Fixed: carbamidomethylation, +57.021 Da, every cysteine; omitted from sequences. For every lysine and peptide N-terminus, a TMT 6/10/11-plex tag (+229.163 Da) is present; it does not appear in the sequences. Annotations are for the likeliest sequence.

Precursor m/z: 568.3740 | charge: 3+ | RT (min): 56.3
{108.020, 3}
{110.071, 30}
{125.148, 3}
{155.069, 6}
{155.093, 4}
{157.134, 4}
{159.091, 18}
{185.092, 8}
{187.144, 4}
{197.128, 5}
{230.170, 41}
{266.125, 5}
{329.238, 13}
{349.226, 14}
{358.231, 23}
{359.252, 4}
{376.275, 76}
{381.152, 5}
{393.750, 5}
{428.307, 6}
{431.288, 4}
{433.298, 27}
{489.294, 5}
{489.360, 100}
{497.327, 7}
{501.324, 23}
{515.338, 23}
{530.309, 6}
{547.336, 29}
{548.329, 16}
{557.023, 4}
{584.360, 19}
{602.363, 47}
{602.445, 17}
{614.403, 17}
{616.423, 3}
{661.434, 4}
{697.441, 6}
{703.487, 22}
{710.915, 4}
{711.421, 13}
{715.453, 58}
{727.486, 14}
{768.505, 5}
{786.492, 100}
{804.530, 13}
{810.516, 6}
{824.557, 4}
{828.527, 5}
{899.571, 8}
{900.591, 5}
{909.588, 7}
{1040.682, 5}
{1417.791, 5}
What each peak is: b6 (786.492), y2 (489.360), y1 (376.275), b5 (715.453), b4 (602.363), cleaved tag (230.170), b3 (501.324), y4 (703.487), b4-H2O (584.360), y3 (602.445), y5 (804.530), b7 (899.571), b5-H2O (697.441), y6-NH3 (900.591), y1-NH3 (359.252)
Match: SIATLAITTLLK (firm, 99%)
Mods: only the fixed ones
Molecular formula: C73[13C]8H145N15[15N]2O21
Calculated mass: 1702.1010 Da
Error: -0.5 ppm
Intensity explained: 59%
Cleavages seen: 9 of 11
Probable co-eluting peptide: VVSVLTVLHQDWLNGK (4+, m/z 567.34): b2 (428.307), y2 (433.298), b3 (515.338), y3 (547.336), b4 (614.403), b5 (727.486), b8 (1040.682)

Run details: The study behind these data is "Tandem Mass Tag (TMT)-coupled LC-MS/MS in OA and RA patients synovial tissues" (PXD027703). In terms of species, the sample is from Homo sapiens. Sample details: run type: fraction series; material: synovial tissue; mixed groups: rheumatoid arthritis pools and osteoarthritis pools; extract: high pH reversed-phase peptide fraction. The proteins underwent trypsin digestion. These are HCD spectra acquired on Q Exactive.